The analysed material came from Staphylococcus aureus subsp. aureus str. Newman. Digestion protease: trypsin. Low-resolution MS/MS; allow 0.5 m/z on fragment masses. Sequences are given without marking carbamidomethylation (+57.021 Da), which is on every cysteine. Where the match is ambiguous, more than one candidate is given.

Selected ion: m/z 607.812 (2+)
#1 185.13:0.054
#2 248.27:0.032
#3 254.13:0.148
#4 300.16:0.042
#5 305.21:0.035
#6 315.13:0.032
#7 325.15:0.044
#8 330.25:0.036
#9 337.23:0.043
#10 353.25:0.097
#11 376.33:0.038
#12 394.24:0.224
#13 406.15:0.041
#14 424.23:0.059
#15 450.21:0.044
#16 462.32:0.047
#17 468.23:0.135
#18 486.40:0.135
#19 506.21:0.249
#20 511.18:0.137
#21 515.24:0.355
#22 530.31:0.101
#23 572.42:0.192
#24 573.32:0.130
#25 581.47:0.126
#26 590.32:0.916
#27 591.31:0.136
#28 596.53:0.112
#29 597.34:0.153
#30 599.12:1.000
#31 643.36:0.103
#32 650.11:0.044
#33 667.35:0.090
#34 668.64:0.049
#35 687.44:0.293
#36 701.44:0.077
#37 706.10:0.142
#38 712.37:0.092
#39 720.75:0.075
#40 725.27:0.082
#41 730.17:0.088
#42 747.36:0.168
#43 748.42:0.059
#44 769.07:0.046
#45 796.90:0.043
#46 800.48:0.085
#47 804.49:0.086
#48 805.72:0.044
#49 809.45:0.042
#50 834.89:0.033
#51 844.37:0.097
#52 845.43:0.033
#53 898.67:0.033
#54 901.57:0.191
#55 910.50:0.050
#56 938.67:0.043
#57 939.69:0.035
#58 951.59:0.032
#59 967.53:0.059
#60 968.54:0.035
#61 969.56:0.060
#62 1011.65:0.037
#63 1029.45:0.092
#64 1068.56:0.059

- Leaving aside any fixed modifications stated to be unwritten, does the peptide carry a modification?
  No, nothing to report.

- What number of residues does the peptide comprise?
  Number of residues: 10.

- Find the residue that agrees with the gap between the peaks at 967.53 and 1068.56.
  The match is threonine (T): gap 101.03, residue mass 101.05.

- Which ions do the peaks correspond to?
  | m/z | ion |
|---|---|
| 248.27 | y2 +TK |
| 305.21 | y3 +G |
| 468.23 | y4 +Y |
| 597.34 | y5 +E |
| 747.36 | b6 |
| 910.50 | b7 +Y |
| 967.53 | b8 +G |
| 1068.56 | b9 +T |
| 450.21 | y4-H2O |
| 486.40 | b4-H2O |
| 590.32 | a5 |
| 599.12 | precursor-H2O++ |
| 748.42 | b6 M+1 |
| 968.54 | b8 M+1 |

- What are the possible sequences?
  RVTFNEYGTK
Assignment confidence: 98%